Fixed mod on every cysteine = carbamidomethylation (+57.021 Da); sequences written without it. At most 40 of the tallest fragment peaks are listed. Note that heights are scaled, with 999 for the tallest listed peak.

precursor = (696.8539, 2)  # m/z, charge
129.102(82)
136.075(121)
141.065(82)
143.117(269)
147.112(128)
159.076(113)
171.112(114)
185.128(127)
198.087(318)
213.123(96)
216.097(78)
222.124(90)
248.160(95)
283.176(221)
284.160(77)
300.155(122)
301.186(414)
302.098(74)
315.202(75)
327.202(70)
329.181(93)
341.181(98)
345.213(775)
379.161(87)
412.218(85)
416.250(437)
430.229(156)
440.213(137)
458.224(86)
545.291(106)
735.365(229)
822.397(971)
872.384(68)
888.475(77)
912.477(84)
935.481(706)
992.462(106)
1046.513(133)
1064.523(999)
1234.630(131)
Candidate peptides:
  GTGIELSW[Trp->Kynurenin]EAPTK: uncertain
  GTGIEISW[Trp->Kynurenin]EAPTK: uncertain
Mass alone cannot separate the I and L versions.
Observed mass: 1391.693 Da
Peak labels under the best match: 129.102 is y1-18, 141.065 is b2-18, 143.117 is GI-28 internal, 147.112 is y1, 159.076 is b2, 171.112 is GI internal, 198.087 is b3-18, 216.097 is b3, 248.160 is y2, 300.155 is GIE internal, 301.186 is a4, 327.202 is y3-18, 329.181 is b4, 345.213 is y3, 416.250 is y4, 430.229 is a5, 440.213 is b5-18, 458.224 is b5, 545.291 is y5, 735.365 is y6, 822.397 is y7, 935.481 is y8, 1046.513 is y9-18, 1064.523 is y9, 1234.630 is y11

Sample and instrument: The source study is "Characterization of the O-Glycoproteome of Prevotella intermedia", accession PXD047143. Sampled organism(s): Prevotella intermedia ATCC 25611 = DSM 20706. Cleaved with trypsin. Analysis was carried out on Orbitrap Fusion Lumos.